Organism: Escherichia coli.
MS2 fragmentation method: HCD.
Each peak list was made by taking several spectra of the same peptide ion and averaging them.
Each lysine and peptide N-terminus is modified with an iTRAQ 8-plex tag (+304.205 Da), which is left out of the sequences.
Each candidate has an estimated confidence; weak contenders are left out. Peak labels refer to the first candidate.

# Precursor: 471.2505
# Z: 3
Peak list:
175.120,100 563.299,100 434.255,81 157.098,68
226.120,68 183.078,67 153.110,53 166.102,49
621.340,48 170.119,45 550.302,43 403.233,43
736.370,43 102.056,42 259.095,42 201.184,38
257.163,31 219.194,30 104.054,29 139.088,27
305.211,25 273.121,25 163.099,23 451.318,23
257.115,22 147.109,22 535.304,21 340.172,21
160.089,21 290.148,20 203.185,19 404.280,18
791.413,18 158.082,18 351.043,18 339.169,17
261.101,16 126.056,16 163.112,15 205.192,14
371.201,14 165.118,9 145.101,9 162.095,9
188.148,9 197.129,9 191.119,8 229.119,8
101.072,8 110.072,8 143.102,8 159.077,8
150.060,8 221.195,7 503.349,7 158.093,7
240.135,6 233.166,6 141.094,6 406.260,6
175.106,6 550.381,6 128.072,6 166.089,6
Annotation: Imm-E at 102.056, y1-NH3 at 158.093, y1 at 175.120, y2-NH3 at 273.121, y2 at 290.148, tag ion at 305.211, y3 at 403.233, a1 at 406.260, b1 at 434.255, a2 at 535.304, y4 at 550.302, b2 at 563.299, y5 at 621.340, y6 at 736.370, b4 at 791.413
ID: EEIDAFLDR - firm, 99%
Mods: only the fixed ones; Molecular formula: C55[13C]7H98N15[15N]O21; Explained intensity: 38%; From protein: Ribokinase (rbsK, P0A9J6); Taxon: Escherichia coli; Order not fixed by the main ion series: none